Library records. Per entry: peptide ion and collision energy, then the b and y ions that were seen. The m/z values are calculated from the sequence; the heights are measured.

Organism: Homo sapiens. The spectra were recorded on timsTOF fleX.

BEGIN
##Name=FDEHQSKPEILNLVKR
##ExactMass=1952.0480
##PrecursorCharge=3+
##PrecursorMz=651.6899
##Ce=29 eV
No.	m/e	Relative intensity	assignment
1	392.145	3840	b3
2	402.282	4284	y3
3	485.225	5624	b8^2
4	515.366	3840	y4
5	529.204	5444	b4
6	541.340	5537	y9^2
7	549.746	1875	b9^2
8	606.288	6430	b10^2
9	629.409	5000	y5
10	648.904	6161	y11^2
11	657.263	4284	b5
12	662.830	6962	b11^2
13	712.933	6069	y12^2
14	742.493	3659	y6
15	744.295	4284	b6
16	776.394	9999	b13^2
17	781.462	4821	y13^2
18	855.577	6337	y7
19	872.390	3481	b7
20	889.975	4553	b15^2
21	1081.673	2590	y9
22	1098.485	3481	b9
23	1211.569	3215	b10
END

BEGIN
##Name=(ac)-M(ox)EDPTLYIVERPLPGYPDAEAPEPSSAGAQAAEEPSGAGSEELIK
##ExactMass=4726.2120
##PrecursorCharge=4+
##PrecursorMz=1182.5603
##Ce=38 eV
No.	m/e	Relative intensity	assignment
1	373.281	6591	y3
2	434.123	5908	b3
3	531.176	8407	b4
4	544.285	6933	y11^2
5	632.223	6020	b5
6	744.365	5454	y15^2
7	745.307	5454	b6
8	775.420	5000	y7
9	843.913	9999	y17^2
10	846.457	3408	y8
11	908.371	6020	b7
12	966.974	8407	b16^2
13	1021.455	5229	b8
14	1087.563	6137	y11
15	1156.548	9091	y24^2
16	1192.067	2046	y25^2
17	1208.573	2842	b21^2
18	1216.606	7387	y12
19	1249.566	4204	b10
20	1257.099	6933	b22^2
21	1292.106	6933	y27^2
22	1398.146	7387	y29^2
23	1405.667	1023	b11
24	1416.685	2386	y14
25	1620.756	4545	b30^2
26	1691.793	7729	b32^2
END

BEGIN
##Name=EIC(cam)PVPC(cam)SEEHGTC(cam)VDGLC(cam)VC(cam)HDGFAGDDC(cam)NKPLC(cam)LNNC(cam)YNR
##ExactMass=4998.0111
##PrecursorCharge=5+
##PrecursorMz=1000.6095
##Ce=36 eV
No.	m/e	Relative intensity	assignment
1	403.165	4545	b3
2	500.217	3364	b4
3	599.286	5180	b5
4	828.826	4545	b14^2
5	1100.942	4909	b19^2
6	1150.476	9999	b20^2
7	1323.593	818	y10
END

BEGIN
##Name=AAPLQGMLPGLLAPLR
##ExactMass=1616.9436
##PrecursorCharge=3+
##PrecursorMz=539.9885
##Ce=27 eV
No.	m/e	Relative intensity	assignment
1	456.293	5805	y4
2	481.277	968	b5
3	538.298	3332	b6
4	569.377	7201	y5
5	669.339	7958	b7
6	682.461	8280	y6
7	738.442	5268	y14^2
8	739.482	9999	y7
9	836.535	2365	y8
10	936.497	4838	b10
11	949.619	8388	y9
12	1137.681	2580	y11
END

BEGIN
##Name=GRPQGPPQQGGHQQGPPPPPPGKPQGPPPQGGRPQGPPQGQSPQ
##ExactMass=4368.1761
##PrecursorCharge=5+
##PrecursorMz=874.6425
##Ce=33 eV
No.	m/e	Relative intensity	assignment
1	244.129	5263	y2
2	331.161	9999	y3
3	439.241	448	b4
4	459.220	806	y4
5	473.746	325	b9^2
6	496.263	526	b5
7	516.241	1736	y5
8	593.315	414	b6
9	599.297	840	b12^2
10	638.823	1355	y12^2
11	644.300	392	y6
12	663.327	1120	b13^2
13	667.334	695	y13^2
14	690.368	571	b7
15	695.845	806	y14^2
16	727.356	258	b14^2
17	741.353	235	y7
18	755.867	2519	b15^2
19	804.393	705	b16^2
20	808.400	269	y16^2
21	818.427	425	b8
22	838.405	1266	y8
23	852.919	459	b17^2
24	895.427	762	y9
25	901.446	649	b18^2
26	905.453	627	y18^2
27	933.964	873	y19^2
28	946.485	560	b9
29	949.972	1288	b19^2
30	998.498	302	b20^2
31	1003.507	1254	b10
32	1023.485	101	y10
33	1046.520	336	y21^2
34	1047.025	370	b21^2
35	1060.528	649	b11
36	1075.536	695	b22^2
37	1120.538	963	y11
38	1139.078	325	y23^2
39	1139.583	470	b23^2
40	1187.604	560	y24^2
41	1188.109	403	b24^2
42	1197.587	258	b12
43	1236.131	806	y25^2
44	1252.139	649	b25^2
45	1276.639	829	y12
46	1280.649	336	b26^2
47	1284.657	224	y26^2
48	1325.646	101	b13
49	1333.183	616	y27^2
50	1333.661	504	y13
51	1510.726	101	b15
END

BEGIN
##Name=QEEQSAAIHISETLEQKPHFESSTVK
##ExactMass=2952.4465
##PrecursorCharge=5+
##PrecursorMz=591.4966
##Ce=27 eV
No.	m/e	Relative intensity	assignment
1	399.206	8046	y7^2
2	516.261	9999	y9^2
3	521.293	4826	y5
4	580.309	8276	y10^2
5	644.338	9999	y11^2
6	650.336	2873	y6
7	708.859	2413	y12^2
8	712.836	8388	b13^2
9	797.404	2759	y7
10	923.963	5517	y16^2
11	1031.516	4023	y9
12	1152.566	7470	b20^2
13	1217.088	1034	b21^2
END

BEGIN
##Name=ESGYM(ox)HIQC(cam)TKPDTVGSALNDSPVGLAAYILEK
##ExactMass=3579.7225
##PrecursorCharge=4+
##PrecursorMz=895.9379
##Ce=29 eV
No.	m/e	Relative intensity	assignment
1	389.239	4897	y3
2	502.324	9999	y4
3	538.821	9389	y10^2
4	587.348	8568	y11^2
5	630.864	5815	y12^2
6	665.387	5205	y5
7	688.377	3366	y13^2
8	736.424	3774	y6
9	745.398	6630	y14^2
10	807.461	6528	y7
11	834.345	4184	b7
12	882.390	5507	b15^2
13	909.486	5205	y18^2
14	920.545	2245	y8
15	977.567	5610	y9
16	989.935	3264	b18^2
17	1046.477	4592	b19^2
18	1076.635	3877	y10
19	1103.499	6327	b20^2
20	1161.012	8471	b21^2
21	1173.688	5102	y11
22	1204.528	5102	b22^2
23	1351.577	3877	b11
24	1489.790	3877	y14
END